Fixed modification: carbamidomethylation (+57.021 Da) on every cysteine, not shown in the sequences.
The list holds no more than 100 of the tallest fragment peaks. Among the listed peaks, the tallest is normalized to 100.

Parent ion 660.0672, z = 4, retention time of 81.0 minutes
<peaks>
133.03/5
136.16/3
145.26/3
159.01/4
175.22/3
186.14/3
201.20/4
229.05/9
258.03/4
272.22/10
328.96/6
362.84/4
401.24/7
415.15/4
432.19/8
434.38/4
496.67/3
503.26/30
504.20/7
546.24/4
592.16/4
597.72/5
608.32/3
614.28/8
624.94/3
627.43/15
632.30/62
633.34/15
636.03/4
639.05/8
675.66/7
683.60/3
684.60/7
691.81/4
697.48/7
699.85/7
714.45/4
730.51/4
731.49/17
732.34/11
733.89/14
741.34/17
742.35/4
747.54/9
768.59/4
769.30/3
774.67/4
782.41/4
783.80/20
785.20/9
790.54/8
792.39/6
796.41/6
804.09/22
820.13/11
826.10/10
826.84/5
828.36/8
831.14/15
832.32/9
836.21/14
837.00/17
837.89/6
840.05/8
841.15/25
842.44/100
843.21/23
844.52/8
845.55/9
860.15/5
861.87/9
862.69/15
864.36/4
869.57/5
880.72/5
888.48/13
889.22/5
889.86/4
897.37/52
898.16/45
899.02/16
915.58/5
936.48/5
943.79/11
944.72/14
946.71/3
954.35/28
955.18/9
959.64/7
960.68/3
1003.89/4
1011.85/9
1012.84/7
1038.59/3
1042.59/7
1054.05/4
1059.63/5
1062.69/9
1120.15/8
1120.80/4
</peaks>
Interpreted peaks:
175.22: y1 +R
272.22: y2 +P
432.19: y3 +C
503.26: y4 +A
632.30: y5 +E
731.49: y6 +V
844.52: y7 +I
796.41: y13²⁺
861.87: y14²⁺ +M
943.79: y15²⁺ +Y
1011.85: y16²⁺ +H
1062.69: y17²⁺ +T
1120.15: y18²⁺ +D
804.09: y20³⁺ +GL
842.44: y21³⁺ +N[Deamidated]
229.05: b2 +IN[Deamidated]
915.58: b8
790.54: b13²⁺
840.05: b14²⁺ +V
897.37: b15²⁺ +D
954.35: b16²⁺ +I
614.28: y5-H2O
831.14: b14-H2O²⁺
888.48: b15-H2O²⁺
201.20: a2
136.16: imm. Y
504.20: y4+i
633.34: y5+i
Putative peptide: IN[Deamidated]GLDTHYMYRDVVDIVEACPR, probability 98%
Mass error: +1.3 ppm; Matched intensity: 47%; Cleavages seen: 17 of 21; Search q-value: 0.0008; Protein match: CoA ester lyase (mclA, P71503); Species: Methylorubrum extorquens; Observed mass: 2636.240 Da

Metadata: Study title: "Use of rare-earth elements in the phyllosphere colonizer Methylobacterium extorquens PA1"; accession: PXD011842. The sample analysed here came from Methylorubrum extorquens PA1. Sample details: strain: PA1; material: bacterial cells. Digestion enzyme: trypsin. The measurements used Orbitrap Fusion as the mass spectrometer and HCD for fragmentation. Fragments were measured at unit resolution, so match them within 0.5 m/z.